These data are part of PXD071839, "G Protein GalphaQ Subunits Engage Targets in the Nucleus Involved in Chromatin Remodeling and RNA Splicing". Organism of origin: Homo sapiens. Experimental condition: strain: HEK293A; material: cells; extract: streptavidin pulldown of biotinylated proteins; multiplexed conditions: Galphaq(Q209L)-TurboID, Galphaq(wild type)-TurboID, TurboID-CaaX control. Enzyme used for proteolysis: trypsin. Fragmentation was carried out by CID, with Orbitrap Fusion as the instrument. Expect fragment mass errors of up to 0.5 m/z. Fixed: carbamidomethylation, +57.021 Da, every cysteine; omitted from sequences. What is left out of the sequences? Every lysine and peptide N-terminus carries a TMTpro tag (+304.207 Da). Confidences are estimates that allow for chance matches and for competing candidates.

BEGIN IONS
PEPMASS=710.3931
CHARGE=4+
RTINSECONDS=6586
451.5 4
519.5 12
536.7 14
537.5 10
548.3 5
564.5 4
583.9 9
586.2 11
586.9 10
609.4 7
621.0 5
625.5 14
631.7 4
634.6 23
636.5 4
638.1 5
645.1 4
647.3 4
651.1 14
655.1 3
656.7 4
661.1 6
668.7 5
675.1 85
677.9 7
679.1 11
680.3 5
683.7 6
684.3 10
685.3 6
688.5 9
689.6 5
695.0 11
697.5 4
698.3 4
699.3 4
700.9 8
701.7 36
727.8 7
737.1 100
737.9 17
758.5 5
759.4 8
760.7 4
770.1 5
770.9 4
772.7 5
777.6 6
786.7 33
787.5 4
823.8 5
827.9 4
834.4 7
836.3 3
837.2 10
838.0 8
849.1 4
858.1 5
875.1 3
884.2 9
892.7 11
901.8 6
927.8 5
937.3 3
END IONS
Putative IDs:
#1 SLMSVSGAETVN(+0.98)GEVPATPVKR	likely, 75%
Observed mass: 2837.543 Da
Explained peaks: b10++ (634.6) | b3 (636.5) | y9++ (651.1) | b11-H2O++ (675.1) | b11++ (684.3) | y3-H2O (688.5) | y3-H2O iso1 (689.6) | y11++ (737.1) | y12++ (786.7) | y13++ (837.2) | b15++ (884.2) | y14-H2O++ (892.7)